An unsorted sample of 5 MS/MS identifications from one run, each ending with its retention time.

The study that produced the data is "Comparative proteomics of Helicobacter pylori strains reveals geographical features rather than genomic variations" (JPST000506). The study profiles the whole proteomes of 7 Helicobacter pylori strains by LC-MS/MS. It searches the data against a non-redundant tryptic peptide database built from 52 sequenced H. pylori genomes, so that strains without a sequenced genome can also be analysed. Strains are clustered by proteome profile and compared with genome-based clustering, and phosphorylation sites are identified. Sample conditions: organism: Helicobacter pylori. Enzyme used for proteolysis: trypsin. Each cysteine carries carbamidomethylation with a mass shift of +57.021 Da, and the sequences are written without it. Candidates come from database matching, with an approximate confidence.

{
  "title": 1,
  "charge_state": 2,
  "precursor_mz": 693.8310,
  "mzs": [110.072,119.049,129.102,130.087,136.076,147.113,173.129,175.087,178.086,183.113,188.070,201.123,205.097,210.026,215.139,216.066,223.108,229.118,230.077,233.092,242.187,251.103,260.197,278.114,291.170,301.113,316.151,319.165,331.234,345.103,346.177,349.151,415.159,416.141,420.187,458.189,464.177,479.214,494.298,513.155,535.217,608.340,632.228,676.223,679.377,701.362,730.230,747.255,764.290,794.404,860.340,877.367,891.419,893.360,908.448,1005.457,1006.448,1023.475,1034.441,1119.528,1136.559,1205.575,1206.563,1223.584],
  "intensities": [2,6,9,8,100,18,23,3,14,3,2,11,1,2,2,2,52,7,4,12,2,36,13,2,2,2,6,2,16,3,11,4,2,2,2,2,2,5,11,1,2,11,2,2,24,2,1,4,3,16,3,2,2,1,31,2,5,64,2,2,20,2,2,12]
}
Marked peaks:
- y1 +K, 147.113
- y2 +L, 260.197
- y3 +A, 331.234
- y4 +Y, 494.298
- y5 +N, 608.340
- y6 +A, 679.377
- y7 +D, 794.404
- y8 +N, 908.448
- y9 +D, 1023.475
- y10 +I, 1136.559
- y11 +S, 1223.584
- b2 +YS, 251.103
- b4 +ID, 479.214
- b8, 893.360
- y1-H2O, 129.102
- y1-NH3, 130.087
- y2-H2O, 242.187
- y8-NH3, 891.419
- y9-H2O, 1005.457
- y9-NH3, 1006.448
- y10-NH3, 1119.528
- y11-H2O, 1205.575
- y11-NH3, 1206.563
- b2-H2O, 233.092
- b3-H2O, 346.177
- a2, 223.108
- SI-CO internal, 173.129
- SI-H2O internal, 183.113
- SI internal, 201.123
- ID internal, 229.118
- DN internal, 230.077
- NY internal, 278.114
- NDA internal, 301.113
- SID internal, 316.151
- DND internal, 345.103
- ANY internal, 349.151
- NDAN internal, 415.159
- DNDA internal, 416.141
- ANYA internal, 420.187
- IDND internal, 458.189
- DANY internal, 464.177
- immonium Y, 136.076
Candidate sequences:
1. YSIDNDANYALK: 99%
Recorded at 101.0 min

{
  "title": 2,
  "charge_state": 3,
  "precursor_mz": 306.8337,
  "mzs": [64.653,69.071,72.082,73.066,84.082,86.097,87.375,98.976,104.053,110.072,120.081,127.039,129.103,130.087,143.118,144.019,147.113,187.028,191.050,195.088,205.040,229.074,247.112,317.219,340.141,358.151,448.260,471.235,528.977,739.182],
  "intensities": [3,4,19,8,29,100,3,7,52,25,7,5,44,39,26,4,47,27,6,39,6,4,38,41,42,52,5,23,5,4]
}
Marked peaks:
- y1 +K, 147.113
- y3 +GL, 317.219
- y4 +M, 448.260
- b2 +HG, 195.088
- b3 +Y, 358.151
- b4 +L, 471.235
- y1-H2O, 129.103
- y1-NH3, 130.087
- b3-H2O, 340.141
- immonium K-NH3, 84.082
- immonium L/I, 86.097
- immonium M, 104.053
- immonium H, 110.072
Candidate sequences:
1. HGYLMGLK: 99%
Recorded at 56.3 min

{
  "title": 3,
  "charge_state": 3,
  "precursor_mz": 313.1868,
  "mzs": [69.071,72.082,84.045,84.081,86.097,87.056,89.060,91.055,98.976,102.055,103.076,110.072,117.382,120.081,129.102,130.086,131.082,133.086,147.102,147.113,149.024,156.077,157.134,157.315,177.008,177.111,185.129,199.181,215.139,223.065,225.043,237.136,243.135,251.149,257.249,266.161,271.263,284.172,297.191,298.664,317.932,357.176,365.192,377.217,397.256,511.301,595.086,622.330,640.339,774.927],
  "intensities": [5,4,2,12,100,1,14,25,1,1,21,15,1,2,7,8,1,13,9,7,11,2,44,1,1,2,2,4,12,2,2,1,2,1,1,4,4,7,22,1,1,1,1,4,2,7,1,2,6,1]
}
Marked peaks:
- y1 +K, 147.113
- y2 +H, 284.172
- y3 +L, 397.256
- y4 +N, 511.301
- y5 +E, 640.339
- y6++ +L, 377.217
- b2 +AI, 185.129
- y1-H2O, 129.102
- y1-NH3, 130.086
- y2-H2O, 266.161
- y5-H2O, 622.330
- a2, 157.134
- LE-CO internal, 215.139
- LE internal, 243.135
- LH internal, 251.149
- LEN internal, 357.176
- NLH internal, 365.192
- immonium E-H2O, 84.045
- immonium K-NH3, 84.081
- immonium L/I, 86.097
- immonium N, 87.056
- immonium E, 102.055
- immonium H, 110.072
Candidate sequences:
1. AILENLHK: 99%
Recorded at 20.0 min

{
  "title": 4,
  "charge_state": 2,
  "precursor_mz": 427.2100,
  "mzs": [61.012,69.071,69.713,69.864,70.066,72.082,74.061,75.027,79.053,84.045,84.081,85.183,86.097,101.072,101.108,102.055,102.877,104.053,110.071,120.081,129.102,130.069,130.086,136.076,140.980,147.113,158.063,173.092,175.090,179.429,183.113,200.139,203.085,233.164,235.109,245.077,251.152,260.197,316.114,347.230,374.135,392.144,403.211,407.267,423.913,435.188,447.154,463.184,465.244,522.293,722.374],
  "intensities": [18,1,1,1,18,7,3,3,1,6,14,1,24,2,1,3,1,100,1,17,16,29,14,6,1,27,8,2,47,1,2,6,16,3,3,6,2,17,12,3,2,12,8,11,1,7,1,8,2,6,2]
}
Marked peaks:
- y1 +K, 147.113
- y2 +I, 260.197
- y3 +F, 407.267
- y4 +D, 522.293
- y6 +AE, 722.374
- b2 +MA, 203.085
- b4 +ED, 447.154
- y1-H2O, 129.102
- y1-NH3, 130.086
- a2, 175.090
- ED internal, 245.077
- AED internal, 316.114
- EDF-H2O internal, 374.135
- EDF internal, 392.144
- AEDF internal, 463.184
- immonium E-H2O, 84.045
- immonium K-NH3, 84.081
- immonium L/I, 86.097
- immonium K, 101.108
- immonium E, 102.055
- immonium M, 104.053
- immonium F, 120.081
Candidate sequences:
1. MAEDFIK: 99%
Recorded at 63.3 min

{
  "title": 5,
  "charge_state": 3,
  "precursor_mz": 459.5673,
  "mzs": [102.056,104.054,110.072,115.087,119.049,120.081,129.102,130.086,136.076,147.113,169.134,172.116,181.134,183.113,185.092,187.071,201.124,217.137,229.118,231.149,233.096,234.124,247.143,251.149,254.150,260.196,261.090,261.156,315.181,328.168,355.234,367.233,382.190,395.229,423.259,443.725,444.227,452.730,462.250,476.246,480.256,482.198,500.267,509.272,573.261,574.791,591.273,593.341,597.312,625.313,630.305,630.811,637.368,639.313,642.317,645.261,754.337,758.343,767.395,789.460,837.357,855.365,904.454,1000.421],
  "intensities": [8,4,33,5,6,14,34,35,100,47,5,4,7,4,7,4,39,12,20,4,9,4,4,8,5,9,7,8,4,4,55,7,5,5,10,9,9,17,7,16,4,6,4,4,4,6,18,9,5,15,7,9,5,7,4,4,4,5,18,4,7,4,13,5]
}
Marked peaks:
- y1 +K, 147.113
- y2 +I, 260.196
- y3 +Y, 423.259
- y6 +TQD, 767.395
- y7 +H, 904.454
- y7++, 452.730
- y8++ +I, 509.272
- y9++ +M, 574.791
- y10++ +E, 639.313
- b2 +VE, 229.118
- y1-H2O, 129.102
- y1-NH3, 130.086
- y7-H2O++, 443.725
- y8-H2O++, 500.267
- y10-H2O++, 630.305
- a2, 201.124
- EM-CO internal, 233.096
- IH internal, 251.149
- EM internal, 261.090
- MIH internal, 382.190
- IHTQ internal, 480.256
- HTQD internal, 482.198
- immonium E, 102.056
- immonium M, 104.054
- immonium H, 110.072
- immonium Y, 136.076
- y7-H2O++ isotope, 444.227
- y10-H2O++ isotope, 630.811
Candidate sequences:
1. VEMIHTQDYIK: 99%
Probable second peptide in the scan: KWFYYDSQNK, 3+, precursor 460.22. Ions: y2 261.156, b2 315.181, b3 462.250, y4 476.246, y5 591.273, b4 625.313, y6 754.337
Recorded at 90.6 min